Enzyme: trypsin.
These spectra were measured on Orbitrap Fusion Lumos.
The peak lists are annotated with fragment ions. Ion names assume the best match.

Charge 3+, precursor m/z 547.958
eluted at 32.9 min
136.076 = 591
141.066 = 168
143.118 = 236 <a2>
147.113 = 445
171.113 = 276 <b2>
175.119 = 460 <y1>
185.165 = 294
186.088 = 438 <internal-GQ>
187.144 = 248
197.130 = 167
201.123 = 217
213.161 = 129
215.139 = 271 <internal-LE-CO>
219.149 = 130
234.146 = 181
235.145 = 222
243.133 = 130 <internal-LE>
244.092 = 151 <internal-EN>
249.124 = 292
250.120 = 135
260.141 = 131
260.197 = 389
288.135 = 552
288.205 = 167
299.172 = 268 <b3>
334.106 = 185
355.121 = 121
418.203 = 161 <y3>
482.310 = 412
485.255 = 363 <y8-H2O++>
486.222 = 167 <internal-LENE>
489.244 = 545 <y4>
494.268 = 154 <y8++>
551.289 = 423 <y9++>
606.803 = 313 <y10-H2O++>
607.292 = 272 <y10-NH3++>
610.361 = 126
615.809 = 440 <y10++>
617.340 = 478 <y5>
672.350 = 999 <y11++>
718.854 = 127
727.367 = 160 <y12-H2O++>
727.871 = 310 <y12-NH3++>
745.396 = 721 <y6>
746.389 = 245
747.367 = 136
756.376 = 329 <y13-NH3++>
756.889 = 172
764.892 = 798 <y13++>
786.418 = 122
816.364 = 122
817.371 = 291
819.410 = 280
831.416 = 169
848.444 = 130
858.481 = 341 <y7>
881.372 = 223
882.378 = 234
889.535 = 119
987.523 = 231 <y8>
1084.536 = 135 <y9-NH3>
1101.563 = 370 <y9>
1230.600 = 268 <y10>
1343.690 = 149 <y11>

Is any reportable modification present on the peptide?
No, none to report.

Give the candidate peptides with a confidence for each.
LGQLENEIQKANER 99%

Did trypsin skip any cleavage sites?
1 (after K10).

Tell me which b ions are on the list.
b2 and b3.